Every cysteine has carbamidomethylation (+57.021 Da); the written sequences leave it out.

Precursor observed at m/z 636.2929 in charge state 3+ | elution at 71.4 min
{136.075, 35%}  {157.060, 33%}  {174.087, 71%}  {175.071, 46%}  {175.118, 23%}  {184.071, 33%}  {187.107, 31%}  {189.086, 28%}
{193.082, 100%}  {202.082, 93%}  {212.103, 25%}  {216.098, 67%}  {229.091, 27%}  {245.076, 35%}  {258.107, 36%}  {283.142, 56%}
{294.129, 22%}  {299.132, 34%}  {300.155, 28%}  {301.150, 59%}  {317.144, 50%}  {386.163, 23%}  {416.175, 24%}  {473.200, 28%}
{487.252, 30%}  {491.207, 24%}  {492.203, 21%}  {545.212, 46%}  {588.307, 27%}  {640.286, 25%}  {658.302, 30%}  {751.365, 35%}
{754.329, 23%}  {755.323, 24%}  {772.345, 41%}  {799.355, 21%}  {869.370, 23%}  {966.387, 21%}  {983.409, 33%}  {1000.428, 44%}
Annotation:
193.082 → y2
202.082 → b2
174.087 → a2
216.098 → int SQ
301.150 → b3
283.142 → b3-H2O
317.144 → int SQT
175.071 → y2-H2O
545.212 → b5
1000.428 → b9
772.345 → b7
245.076 → int DE
299.132 → int SQT-H2O
983.409 → b9-NH3
184.071 → b2-H2O
187.107 → int SV
658.302 → b6
300.155 → int VEA
189.086 → int TS
229.091 → int NN
640.286 → b6-H2O
491.207 → y5-H2O
755.323 → b7-NH3
416.175 → b4
869.370 → b8-NH3
754.329 → b7-H2O
294.129 → y3
Match: NSVDELNNNVEAVSQTSS 0.99
Modifications: none; Bonds covered: 9 of 17; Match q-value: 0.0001; Observed mass: 1905.857 Da; Stretches of unproven order: N1-S2, V10-Q15

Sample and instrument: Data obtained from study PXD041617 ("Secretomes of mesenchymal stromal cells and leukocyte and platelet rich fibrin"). The sample originates from Homo sapiens. Conditioned media (48 h supplement-free culture or L-PRF), 3 kDa ultrafiltration, BCA assay, 10 µg protein trypsin digested; 0.5 µg peptides on Ultimate 3000 nano-LC with Orbitrap Exploris 480, label-free quantitation. Sample details: material: L-PRF conditioned medium; extract: conditioned medium, 3 kDa ultrafiltration. The proteins had been digested by trypsin. Fragmented by HCD.